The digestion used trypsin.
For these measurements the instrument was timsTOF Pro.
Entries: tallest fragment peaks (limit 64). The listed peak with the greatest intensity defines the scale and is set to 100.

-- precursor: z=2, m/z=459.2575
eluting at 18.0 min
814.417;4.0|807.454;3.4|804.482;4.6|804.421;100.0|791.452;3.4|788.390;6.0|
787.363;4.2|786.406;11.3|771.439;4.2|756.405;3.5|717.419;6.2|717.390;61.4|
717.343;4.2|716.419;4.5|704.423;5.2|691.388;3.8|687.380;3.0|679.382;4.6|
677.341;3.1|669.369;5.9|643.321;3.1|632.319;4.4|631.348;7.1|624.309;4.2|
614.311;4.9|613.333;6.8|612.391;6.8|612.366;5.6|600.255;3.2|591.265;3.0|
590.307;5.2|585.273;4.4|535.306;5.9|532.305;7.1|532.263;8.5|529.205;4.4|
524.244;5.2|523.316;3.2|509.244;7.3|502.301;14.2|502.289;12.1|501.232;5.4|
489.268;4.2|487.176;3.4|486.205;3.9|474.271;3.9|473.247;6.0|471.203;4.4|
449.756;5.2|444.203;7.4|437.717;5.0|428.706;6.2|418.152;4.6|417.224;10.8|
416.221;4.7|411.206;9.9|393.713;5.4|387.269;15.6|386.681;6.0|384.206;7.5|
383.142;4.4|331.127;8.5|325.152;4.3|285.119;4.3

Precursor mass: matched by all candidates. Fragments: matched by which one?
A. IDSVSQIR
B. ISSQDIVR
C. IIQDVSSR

B.

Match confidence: highly likely
Fragment ions: [(331.127, "int SQD"), (387.269, "y3"), (393.713, "y7-H2O++"), (416.221, "b4"), (502.301, "y4"), (613.333, "y5-NH3"), (717.390, "y6"), (786.406, "y7-H2O"), (804.421, "y7")]